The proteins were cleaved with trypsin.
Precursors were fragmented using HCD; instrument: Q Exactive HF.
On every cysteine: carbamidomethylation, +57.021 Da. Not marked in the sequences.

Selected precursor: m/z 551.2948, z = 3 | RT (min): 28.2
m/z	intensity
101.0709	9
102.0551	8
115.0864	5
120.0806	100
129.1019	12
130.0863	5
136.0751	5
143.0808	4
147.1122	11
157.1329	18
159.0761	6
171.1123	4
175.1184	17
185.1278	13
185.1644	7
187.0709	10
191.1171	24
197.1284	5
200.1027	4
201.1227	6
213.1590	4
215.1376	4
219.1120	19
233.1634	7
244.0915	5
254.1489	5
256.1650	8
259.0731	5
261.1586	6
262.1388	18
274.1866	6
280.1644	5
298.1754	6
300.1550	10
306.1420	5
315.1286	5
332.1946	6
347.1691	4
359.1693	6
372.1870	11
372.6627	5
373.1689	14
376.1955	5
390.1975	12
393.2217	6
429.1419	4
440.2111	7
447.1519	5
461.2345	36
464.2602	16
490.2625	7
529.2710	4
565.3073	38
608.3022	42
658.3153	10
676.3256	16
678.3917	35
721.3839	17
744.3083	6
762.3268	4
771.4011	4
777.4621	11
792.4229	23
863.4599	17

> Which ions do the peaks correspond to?
147.11	y1 +K
262.14	y2 +D
390.20	y3 +Q
461.23	y4 +A
608.30	y5 +F
721.38	y6 +L
792.42	y7 +A
863.46	y8 +A
219.11	b2 +FA
306.14	b3 +S
490.26	b5 +AL
676.33	b7 +GE
129.10	y1-18
130.09	y1-17
372.19	y3-18
373.17	y3-17
359.17	b4-18
529.27	b6-18
658.32	b7-18
771.40	b8-18
191.12	a2
115.09	int(AA-28)
143.08	int(AA)
157.13	int(AL-28)
159.08	int(AS)
171.11	int(LG)
185.13	int(AL)
187.07	int(GE)
200.10	int(AQ)
233.16	int(LF-28)
244.09	int(QD)
256.17	int(IAA)
261.16	int(LF)
300.16	int(LGE)
315.13	int(AQD)
332.19	int(ALF)
347.17	int(FAQ)
101.07	Imm-Q
102.06	Imm-E
120.08	Imm-F

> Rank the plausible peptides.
{"FASALGEIAALFAQDK": "99%"}

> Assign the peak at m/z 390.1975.
m/z 390.1975 is labelled y3, which refers to the last 3 residues (QDK), charge 1+.

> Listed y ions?
y1, y2, y3, y4, y5, y6, y7 and y8.

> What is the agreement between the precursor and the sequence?
m/z calculated: 551.2945. Resulting error: +0.5 ppm.